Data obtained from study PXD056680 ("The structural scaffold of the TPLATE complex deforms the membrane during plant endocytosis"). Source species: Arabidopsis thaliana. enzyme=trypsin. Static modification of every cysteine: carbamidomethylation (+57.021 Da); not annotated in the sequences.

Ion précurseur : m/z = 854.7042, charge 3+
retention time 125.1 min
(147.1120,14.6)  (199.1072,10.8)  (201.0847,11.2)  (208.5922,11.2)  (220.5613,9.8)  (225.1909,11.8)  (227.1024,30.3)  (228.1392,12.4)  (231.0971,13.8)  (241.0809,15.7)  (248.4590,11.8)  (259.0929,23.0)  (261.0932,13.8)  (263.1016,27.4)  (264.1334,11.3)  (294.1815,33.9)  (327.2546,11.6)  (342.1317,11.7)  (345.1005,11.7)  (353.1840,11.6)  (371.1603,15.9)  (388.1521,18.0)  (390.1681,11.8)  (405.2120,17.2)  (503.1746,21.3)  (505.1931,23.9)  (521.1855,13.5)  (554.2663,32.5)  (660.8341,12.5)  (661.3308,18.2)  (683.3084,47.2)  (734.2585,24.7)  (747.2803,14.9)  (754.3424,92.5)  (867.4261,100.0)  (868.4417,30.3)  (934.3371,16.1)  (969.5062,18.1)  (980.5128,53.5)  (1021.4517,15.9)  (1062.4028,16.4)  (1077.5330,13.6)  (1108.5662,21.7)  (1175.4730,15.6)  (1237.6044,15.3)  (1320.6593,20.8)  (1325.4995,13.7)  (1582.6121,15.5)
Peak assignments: y1 +K (147.11), y2 +F (294.18), y4 +ME (554.27), y5 +E (683.31), y6 +A (754.34), y7 +L (867.43), y8 +L (980.51), y9 +Q (1108.57), y10 +E (1237.60), y17^2 (1021.45), b2 +EE (259.09), b4 +FD (521.19), b6 +PE (747.28), b11 (1325.50), y3-H2O (405.21), b2-H2O (241.08), b3-H2O (388.15), b4-H2O (503.17), a2 (231.10), internal-PE-CO (199.11), internal-AE (201.08), internal-PE (227.10), internal-FD (263.10), internal-DPE (342.13), internal-DND (345.10), internal-PEY (390.17), internal-DPEY (505.19), internal-PEYDND (734.26)
ID: EEFDPEYDNDAEQLLAEMEFK, probability 99%
PTMs: none; Elemental formula: C112H160N24O43S; Monoisotopic mass: 2561.0792 Da; Error: +4.5 ppm; Bond coverage: 12 of 20; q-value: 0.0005; Order not shown by the fragments: F3-D4, P5-E6, Y7-A11, M18-E19